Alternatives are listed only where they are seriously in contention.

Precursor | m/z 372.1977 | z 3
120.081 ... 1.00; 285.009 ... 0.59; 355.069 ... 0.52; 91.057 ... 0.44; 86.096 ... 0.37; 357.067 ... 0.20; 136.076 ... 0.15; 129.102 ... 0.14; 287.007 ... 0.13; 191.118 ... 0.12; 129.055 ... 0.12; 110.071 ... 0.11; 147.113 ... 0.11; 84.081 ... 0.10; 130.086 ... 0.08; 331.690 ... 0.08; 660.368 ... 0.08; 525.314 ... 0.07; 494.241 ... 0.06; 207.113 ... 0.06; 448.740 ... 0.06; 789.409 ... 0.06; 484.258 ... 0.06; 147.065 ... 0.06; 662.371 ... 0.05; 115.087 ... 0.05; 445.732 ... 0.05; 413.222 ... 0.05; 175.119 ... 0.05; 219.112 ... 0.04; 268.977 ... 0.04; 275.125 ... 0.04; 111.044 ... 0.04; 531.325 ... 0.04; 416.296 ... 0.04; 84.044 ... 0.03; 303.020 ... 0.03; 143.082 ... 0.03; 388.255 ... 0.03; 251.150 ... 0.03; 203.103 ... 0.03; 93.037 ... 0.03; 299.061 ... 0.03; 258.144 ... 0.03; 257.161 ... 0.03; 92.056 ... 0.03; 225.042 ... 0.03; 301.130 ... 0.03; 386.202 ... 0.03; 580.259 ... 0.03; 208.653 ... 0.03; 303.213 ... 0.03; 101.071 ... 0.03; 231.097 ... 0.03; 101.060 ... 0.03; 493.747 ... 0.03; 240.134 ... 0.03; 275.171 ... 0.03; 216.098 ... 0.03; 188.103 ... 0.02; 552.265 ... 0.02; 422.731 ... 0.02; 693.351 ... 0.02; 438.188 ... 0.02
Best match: FAAYHHLQK
Assignment confidence: 0.99
Monoisotopic mass: 1113.5720 Da; Precursor error: -0.6 ppm; Matched intensity: 49%; Protein match: Outer membrane protein assembly factor BamA (bamA, O25369); Location: 720-728; Species: Helicobacter pylori; Measured neutral mass: 1113.571 Da; Order not shown by the fragments: none
Ion assignments: 84.044 immonium Q-NH3 | 84.081 immonium K-NH3 | 86.096 immonium L/I | 101.071 immonium Q | 110.071 immonium H | 115.087 int(AA-CO) | 120.081 immonium F | 129.102 y1-H2O | 130.086 y1-NH3 | 136.076 immonium Y | 143.082 int(AA) | 147.113 y1 | 191.118 a2 | 219.112 b2 | 251.150 int(HL) | 257.161 y2-H2O | 258.144 y2-NH3 | 275.125 int(HH) | 275.171 y2 | 301.130 int(YH) | 331.690 y5 2+ | 388.255 y3 | 413.222 y6 2+ | 438.188 int(YHH) | 448.740 y7 2+ | 484.258 y8 2+ | 525.314 y4 | 662.371 y5

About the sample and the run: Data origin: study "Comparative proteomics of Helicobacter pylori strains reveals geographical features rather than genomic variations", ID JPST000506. Recorded for this sample: organism: Helicobacter pylori. The peptides come from proteins digested with trypsin.